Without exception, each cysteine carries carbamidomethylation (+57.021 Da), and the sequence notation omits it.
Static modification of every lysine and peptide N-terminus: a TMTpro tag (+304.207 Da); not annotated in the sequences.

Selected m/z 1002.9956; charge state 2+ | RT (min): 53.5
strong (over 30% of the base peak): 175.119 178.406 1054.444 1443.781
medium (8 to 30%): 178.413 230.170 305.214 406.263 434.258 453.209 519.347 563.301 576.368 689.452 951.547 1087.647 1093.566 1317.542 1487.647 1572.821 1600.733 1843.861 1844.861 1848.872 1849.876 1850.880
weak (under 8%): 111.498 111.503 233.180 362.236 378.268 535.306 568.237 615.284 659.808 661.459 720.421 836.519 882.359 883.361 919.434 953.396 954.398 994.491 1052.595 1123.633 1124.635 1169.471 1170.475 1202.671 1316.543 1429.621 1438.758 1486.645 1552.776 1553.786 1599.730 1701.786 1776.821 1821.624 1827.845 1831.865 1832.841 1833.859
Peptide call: TLGLFDTAGQEDYDR 0.99
Chemical formula: C81[13C]7H134N20[15N]2O31
Cleavages seen: 11 of 14
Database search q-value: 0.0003
Source protein: Cell division control protein 42 homolog (CDC42, P60953)
Precursor neutral mass: 2003.977 Da
Cleavage: one end was not made by the enzyme
Assignments: 175.12 y1, 305.21 cleaved tag, 378.27 a1, 406.26 b1, 453.21 y3, 519.35 b2, 568.24 y4, 576.37 b3, 661.46 a4, 689.45 b4, 836.52 b5, 882.36 y7, 951.55 b6, 953.40 y8, 994.49 parent-NH3++, 1052.60 b7, 1054.44 y9, 1123.63 b8, 1169.47 y10, 1316.54 y11, 1429.62 y12, 1486.65 y13, 1552.78 b12, 1553.79 b12 iso1, 1599.73 y14

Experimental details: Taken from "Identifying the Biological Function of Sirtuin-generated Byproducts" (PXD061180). The sample is from Homo sapiens. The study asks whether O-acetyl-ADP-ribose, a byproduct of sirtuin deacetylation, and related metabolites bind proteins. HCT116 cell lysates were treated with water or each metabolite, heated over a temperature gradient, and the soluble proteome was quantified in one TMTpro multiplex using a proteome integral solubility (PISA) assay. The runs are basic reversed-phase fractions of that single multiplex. Sample conditions: strain: HCT116; material: cell lysate; extract: soluble fraction after 48-58 °C heat gradient; multiplexed treatments: water control, O-acetyl-ADP-ribose, ADP-ribose, nicotinamide, NAD, AMP (1 mM each). Digestion enzyme: trypsin. Setup: Orbitrap Fusion Lumos, HCD.